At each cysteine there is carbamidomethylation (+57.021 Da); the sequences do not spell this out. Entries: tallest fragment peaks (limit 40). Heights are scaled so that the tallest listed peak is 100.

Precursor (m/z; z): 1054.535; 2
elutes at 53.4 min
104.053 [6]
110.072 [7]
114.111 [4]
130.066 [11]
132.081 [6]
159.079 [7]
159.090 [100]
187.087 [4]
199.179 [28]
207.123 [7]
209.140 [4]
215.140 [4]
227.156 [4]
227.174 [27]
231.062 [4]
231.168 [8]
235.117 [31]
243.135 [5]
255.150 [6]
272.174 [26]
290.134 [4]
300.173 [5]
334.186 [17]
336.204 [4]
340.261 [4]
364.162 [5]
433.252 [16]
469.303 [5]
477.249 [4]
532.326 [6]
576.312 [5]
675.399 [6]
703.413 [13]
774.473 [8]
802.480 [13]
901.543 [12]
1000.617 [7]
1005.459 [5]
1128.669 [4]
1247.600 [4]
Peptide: LIIEPHVVVQDDDSMWIV (confidence 99%)
PTMs: none
Molecular formula: C96H150N22O29S
Calculated monoisotopic mass: 2107.0660 Da
Intensity explained: 75%
Backbone bonds with an ion: 9 of 17
Protein: Cystathionine beta-synthase (CSKR_113696, A0A8T1MXP9)
Protein's organism: Clonorchis sinensis
Precursor neutral mass: 2107.055 Da
Identified fragments: [(104.05, "immonium M"), (110.07, "immonium H"), (159.09, "immonium W"), (199.18, "a2"), (207.12, "internal PH-CO"), (215.14, "internal IE-CO"), (227.17, "b2"), (231.06, "internal DD"), (231.17, "y2"), (235.12, "internal PH"), (243.14, "internal IE"), (334.19, "internal PHV"), (336.20, "internal HVV"), (340.26, "b3"), (364.16, "internal EPH"), (433.25, "internal PHVV"), (469.30, "b4"), (532.33, "internal PHVVV"), (703.41, "b6"), (802.48, "b7"), (901.54, "b8"), (1000.62, "b9"), (1128.67, "b10")]

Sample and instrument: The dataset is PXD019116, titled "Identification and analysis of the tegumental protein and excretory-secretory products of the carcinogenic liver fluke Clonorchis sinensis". The study's record names Rattus norvegicus and Clonorchis sinensis. Enzyme: trypsin. Recorded on LTQ Orbitrap Elite.